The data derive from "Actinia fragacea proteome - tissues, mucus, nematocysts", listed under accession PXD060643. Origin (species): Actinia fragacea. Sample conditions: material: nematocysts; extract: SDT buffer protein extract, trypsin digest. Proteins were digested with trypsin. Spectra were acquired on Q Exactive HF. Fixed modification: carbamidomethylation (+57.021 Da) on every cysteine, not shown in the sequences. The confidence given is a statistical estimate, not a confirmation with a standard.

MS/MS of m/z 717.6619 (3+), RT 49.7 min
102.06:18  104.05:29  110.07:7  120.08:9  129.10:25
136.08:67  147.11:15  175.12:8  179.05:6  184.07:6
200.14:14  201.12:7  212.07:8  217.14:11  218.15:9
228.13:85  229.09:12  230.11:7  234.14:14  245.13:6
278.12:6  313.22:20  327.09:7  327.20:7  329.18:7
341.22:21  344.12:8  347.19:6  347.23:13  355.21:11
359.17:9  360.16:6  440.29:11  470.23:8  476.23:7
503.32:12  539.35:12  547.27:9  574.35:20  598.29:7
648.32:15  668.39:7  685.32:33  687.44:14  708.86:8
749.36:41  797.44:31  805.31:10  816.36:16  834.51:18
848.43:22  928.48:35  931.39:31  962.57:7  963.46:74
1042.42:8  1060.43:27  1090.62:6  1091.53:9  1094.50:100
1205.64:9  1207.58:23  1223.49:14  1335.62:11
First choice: KPLTVEEMYEDMSQDHAK
Confidence in the match: confident
PTMs: none; Molecular formula: C91H143N23O33S2; Monoisotopic mass: 2149.9660 Da; Error: -1.0 ppm; Cleavages seen: 14 of 17; Order not shown by the fragments: K1-T4
Peak assignments: 147.11 = y1 | 218.15 = y2 | 355.21 = y3 | 470.23 = y4 | 598.29 = y5 | 685.32 = y6 | 816.36 = y7 | 931.39 = y8 | 1060.43 = y9 | 1223.49 = y10 | 440.29 = b4 | 539.35 = b5 | 668.39 = b6 | 797.44 = b7 | 928.48 = b8 | 1335.62 = b11 | 129.10 = y1-H2O | 200.14 = y2-H2O | 201.12 = y2-NH3 | 1042.42 = y9-H2O | 102.06 = imm. E | 104.05 = imm. M | 110.07 = imm. H | 136.08 = imm. Y